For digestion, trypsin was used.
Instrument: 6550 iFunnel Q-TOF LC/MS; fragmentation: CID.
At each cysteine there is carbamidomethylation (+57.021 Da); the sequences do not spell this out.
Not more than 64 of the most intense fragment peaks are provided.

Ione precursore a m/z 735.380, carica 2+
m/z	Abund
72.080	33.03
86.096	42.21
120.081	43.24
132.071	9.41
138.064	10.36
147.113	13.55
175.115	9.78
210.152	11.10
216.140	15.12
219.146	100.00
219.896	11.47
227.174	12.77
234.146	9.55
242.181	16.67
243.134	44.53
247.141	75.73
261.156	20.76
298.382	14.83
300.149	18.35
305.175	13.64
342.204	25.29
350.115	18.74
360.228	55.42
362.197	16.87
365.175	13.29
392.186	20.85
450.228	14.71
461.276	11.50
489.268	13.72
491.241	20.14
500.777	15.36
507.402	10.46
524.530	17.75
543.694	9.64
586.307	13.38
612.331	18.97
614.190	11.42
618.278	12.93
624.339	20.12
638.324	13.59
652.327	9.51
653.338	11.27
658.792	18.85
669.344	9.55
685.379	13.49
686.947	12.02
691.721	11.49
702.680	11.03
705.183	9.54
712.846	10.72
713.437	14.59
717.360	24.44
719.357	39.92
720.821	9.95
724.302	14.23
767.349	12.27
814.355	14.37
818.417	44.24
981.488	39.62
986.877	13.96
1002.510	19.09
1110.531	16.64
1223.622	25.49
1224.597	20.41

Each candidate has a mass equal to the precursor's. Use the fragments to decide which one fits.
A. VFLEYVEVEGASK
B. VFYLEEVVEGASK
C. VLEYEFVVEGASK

Pick A, VFLEYVEVEGASK.

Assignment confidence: 99%
Labelled peaks: 72.080 immonium V, 86.096 immonium L/I, 120.081 immonium F, 147.113 y1, 219.146 a2, 234.146 y2, 243.134 int LE, 247.141 b2, 360.228 b3, 362.197 y4, 461.276 a4, 489.268 b4, 491.241 y5, 624.339 a5, 652.327 b5, 719.357 y7, 818.417 y8, 981.488 y9, 1110.531 y10, 1223.622 y11